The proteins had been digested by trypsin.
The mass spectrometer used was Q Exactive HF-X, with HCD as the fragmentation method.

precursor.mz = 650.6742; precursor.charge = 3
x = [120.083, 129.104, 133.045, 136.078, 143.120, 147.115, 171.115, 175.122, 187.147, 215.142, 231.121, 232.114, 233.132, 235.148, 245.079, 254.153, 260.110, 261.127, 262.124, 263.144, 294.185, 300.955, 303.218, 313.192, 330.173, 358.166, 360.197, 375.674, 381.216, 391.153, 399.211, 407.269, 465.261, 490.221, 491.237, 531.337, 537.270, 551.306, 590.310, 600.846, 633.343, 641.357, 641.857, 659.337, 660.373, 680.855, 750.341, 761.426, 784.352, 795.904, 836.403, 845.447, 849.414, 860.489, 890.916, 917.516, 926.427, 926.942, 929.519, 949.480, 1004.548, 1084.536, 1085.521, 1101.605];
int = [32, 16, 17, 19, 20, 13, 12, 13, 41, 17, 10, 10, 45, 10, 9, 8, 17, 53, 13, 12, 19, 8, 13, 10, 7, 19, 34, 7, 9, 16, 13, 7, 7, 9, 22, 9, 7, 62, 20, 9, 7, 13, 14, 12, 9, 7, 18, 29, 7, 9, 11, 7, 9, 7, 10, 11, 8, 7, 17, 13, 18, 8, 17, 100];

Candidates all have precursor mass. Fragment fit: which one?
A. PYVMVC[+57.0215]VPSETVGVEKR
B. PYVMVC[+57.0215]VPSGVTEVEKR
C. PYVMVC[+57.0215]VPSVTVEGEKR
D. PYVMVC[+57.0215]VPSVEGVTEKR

The answer is B. Looking at matched b and y ions, we get 15 for A, 19 for B, 15 for C and 15 for D.

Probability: 0.99
Peak assignments: 1101.61: y10, 551.31: y10²⁺, 261.13: b2, 233.13: a2, 360.20: b3, 761.43: y6, 491.24: b4, 590.31: b5, 358.17: internal EVE, 136.08: imm. Y, 750.34: b6, 1004.55: y9, 133.05: imm. C(cam), 260.11: internal VC[+57.0215], 391.15: internal MVC[+57.0215], 175.12: y1, 303.22: y2, 263.14: internal YV, 917.52: y8, 231.12: internal VM, 235.15: internal YV-CO, 232.11: internal VC[+57.0215]-CO, 660.37: y5, 490.22: internal VMVC[+57.0215], 531.34: y4, 849.41: b7, 381.22: y6²⁺, 600.85: y11²⁺, 795.90: y14²⁺, 860.49: y7, 330.17: internal VTE, 845.45: y15²⁺, 680.86: y12²⁺